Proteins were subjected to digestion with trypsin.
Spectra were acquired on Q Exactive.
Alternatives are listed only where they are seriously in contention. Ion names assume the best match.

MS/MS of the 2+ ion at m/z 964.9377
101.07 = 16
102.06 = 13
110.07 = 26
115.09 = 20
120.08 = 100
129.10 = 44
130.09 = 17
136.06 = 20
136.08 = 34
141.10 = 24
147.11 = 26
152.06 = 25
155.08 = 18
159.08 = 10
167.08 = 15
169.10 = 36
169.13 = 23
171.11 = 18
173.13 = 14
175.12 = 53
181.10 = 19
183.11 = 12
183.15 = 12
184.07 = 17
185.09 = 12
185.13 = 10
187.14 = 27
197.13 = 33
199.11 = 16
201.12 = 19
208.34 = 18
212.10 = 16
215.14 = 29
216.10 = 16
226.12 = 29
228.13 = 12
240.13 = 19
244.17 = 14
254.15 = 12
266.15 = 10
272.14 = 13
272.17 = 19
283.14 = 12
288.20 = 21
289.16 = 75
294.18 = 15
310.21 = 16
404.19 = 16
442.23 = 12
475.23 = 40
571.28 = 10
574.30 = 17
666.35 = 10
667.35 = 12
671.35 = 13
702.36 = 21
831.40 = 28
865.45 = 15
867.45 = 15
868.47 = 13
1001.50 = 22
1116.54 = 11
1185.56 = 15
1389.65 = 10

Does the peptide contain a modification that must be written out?
Yep: phosphorylation on S7.

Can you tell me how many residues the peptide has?
17 residues in total.

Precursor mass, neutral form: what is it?
1927.861 Da [(m/z − 1.00728) × 2].

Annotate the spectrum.
imm. Q: 101.07
imm. E: 102.06
imm. F: 120.08
y1+: 175.12
a2+: 187.14
b2-H2O+: 197.13
b2+: 215.14
y2-NH3+: 272.14
y2+: 289.16
b3-H2O+: 310.21
y3+: 404.19
y4+: 475.23
y5+: 574.30
y6+: 702.36
y7+: 831.40
y9+: 1001.50
y10+: 1116.54
y11-H3PO4+: 1185.56
y13-H3PO4+: 1389.65

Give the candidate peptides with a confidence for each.
1) LTLNGFS(ph)DGLEQVADNR [very high, 99%]

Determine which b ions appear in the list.
b2.